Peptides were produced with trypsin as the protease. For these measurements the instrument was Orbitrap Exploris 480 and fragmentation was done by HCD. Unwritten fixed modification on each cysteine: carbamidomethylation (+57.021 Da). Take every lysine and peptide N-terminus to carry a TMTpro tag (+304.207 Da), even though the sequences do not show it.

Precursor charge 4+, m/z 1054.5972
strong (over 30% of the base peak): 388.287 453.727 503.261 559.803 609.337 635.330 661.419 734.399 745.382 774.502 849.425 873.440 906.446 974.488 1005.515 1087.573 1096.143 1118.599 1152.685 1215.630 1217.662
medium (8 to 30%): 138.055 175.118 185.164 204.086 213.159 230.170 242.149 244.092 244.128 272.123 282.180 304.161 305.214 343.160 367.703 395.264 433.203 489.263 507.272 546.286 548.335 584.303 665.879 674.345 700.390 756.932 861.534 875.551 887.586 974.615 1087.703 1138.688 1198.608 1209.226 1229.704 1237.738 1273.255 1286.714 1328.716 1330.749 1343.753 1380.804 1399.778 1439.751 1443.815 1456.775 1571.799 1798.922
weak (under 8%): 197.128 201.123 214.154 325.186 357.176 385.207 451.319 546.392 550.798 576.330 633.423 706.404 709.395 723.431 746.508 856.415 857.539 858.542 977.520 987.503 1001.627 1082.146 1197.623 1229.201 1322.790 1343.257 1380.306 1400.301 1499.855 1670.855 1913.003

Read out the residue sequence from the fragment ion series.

Precursor record: m/z 1054.5972 | charge 4+ | neutral mass 4214.360 Da.

y series (read from the C-terminus; start 19.018, water plus a proton):
y1 175.118: +156.100 = R
y2 304.161: +129.043 = E
y3 433.203: +129.042 = E
y4 546.286: +113.083 = L/I
y5 674.345: +128.059 = Q
y6 745.382: +71.037 = A
y7 873.440: +128.058 = Q
y8 974.488: +101.048 = T
y9 1087.573: +113.085 = L/I
y10 1215.630: +128.057 = Q
y11 1328.716: +113.086 = L/I
y12 1456.775: +128.059 = Q
y13 1571.799: +115.024 = D
y14 1670.855: +99.056 = V
y(n) 1798.922: +128.067 = a gap that could be Q, or A + G
From the final y ion to the full peptide (MH+): 2416.44 = an open gap

b-ion ladder, read starting at the N-terminus, from a single proton (1.007):
b2 507.272: +506.265 = a gap that could be D + S, after taking off the terminal +304.21
b3 635.330: +128.058 = Q
b4 734.399: +99.069 = V
b5 849.425: +115.026 = maybe D
b6 906.446: +57.021 = G
b7 1005.515: +99.069 = V
b8 1118.599: +113.084 = L/I
b9 1217.662: +99.063 = V
b10 1330.749: +113.087 = L/I

b 1330.749 plus y 1798.922 differs from the neutral mass plus two protons by 1086.70 = an open gap

So far the sequence reads [506.265]QV[115.026]GVLVL[1086.70][128.067]VDQLQLTQAQLEER, with masses in place of the unread parts. L stands for leucine or isoleucine, which have the same mass.

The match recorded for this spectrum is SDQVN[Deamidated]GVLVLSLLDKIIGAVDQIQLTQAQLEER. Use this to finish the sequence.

The gap of 506.265 is [TMTpro]-SD, calculated 506.266.
The gap of 115.026 is N[Deamidated], calculated 115.027.
The gap of 1086.70 is SLLDK[TMTpro]II, calculated 1086.697.
The gap of 128.067 is GA, calculated 128.059.
Calculated mass 4214.366 Da; observed 4214.360 Da.

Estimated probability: 0.99
Matched peaks:
y1 175.118
VL-CO internal 185.164
LS internal 201.123
VL internal 213.159
QI-CO internal 214.154
QI internal 242.149
DQ internal 244.092
VN[Deamidated]G internal 272.123
y2 304.161
cleaved tag 305.214
DQV internal 343.160
DQI internal 357.176
N[Deamidated]GVL internal 385.207
y3 433.203
b2-H2O 489.263
b2 507.272
y4 546.286
KI internal 546.392
DK internal 548.335
b3 635.330
LDK internal 661.419
y5 674.345
a4 706.404
b4 734.399
y6 745.382
LLDK internal 774.502
b5 849.425
y7-NH3 856.415
y7 873.440
b6 906.446
y8 974.488
a7 977.520
b7-H2O 987.503
b7 1005.515
y9 1087.573
b15++ 1096.143
b8 1118.599
b16++ 1152.685
y10-H2O 1197.623
y10-NH3 1198.608
b17++ 1209.226
y10 1215.630
b9 1217.662
y19++ 1229.201
y19++ M+1 1229.704
b18++ 1237.738
b19++ 1273.255
y20++ 1286.714
b20++ 1322.790
y11 1328.716
b10 1330.749
y21++ 1343.257
y21++ M+1 1343.753
b21++ 1380.306
b21++ M+1 1380.804
y12-NH3 1439.751
y12 1456.775
y24++ 1499.855
y13 1571.799
y14 1670.855
y16 1798.922